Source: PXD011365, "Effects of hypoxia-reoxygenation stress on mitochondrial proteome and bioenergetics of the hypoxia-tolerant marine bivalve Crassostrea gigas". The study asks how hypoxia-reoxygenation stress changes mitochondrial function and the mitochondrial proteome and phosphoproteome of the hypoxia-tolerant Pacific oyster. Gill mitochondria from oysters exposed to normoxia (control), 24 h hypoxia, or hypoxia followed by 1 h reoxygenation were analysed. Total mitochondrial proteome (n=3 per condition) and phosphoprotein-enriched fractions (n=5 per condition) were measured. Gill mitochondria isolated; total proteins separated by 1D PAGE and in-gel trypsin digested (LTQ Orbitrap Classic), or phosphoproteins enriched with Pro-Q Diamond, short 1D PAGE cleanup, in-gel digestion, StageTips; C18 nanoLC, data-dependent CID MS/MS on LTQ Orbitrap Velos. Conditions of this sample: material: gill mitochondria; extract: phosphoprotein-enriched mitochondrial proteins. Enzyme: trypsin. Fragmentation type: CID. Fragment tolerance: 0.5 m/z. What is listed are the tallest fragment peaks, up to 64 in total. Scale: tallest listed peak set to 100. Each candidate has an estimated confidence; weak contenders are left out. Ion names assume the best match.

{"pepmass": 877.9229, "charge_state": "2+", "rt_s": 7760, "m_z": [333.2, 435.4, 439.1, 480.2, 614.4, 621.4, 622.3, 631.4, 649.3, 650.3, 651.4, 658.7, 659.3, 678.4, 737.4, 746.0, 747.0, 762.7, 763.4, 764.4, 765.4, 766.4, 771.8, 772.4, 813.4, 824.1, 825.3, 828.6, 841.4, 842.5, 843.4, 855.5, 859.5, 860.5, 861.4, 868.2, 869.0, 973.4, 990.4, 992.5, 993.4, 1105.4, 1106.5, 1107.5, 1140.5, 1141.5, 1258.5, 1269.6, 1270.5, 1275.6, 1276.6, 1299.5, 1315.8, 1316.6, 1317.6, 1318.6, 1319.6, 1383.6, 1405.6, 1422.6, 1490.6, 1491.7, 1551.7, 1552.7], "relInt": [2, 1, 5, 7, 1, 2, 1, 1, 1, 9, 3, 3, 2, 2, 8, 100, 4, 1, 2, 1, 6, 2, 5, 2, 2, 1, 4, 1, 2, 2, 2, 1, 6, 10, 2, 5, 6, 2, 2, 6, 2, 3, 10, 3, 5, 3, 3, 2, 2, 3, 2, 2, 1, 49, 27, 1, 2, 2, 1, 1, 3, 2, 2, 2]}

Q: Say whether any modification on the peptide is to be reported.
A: Yes. Modification(s): propionamide on C3.

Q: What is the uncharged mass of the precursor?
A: 1753.831 Da, the result of (m/z minus 1.00728) times 2.

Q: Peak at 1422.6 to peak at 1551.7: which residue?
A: Peak-to-peak difference 129.1; matches glutamate (E), residue mass 129.0.

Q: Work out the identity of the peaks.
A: 333.2: y3, 480.2: y4, 650.3: y6, 765.4: y7, 992.5: y9, 1106.5: y10, 1316.6: y12, 659.3: y12^2, 1490.6: y13, 746.0: y13^2, 439.1: b3, 763.4: b6, 990.4: b8, 1105.4: b9, 1275.6: b11, 1422.6: b12, 1551.7: b13, 860.5: y8-H2O, 1299.5: y12-NH3, 973.4: b8-NH3, 1258.5: b11-NH3, 869.0: precursor-H2O^2, 651.4: y6 iso1, 766.4: y7 iso1, 993.4: y9 iso1, 1107.5: y10 iso1, 1276.6: b11 iso1, 1317.6: y12 iso1, 1491.7: y13 iso1, 1552.7: b13 iso1

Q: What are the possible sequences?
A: {"TYC[+71.0371]PLNNLDGLFEGK": "90%"}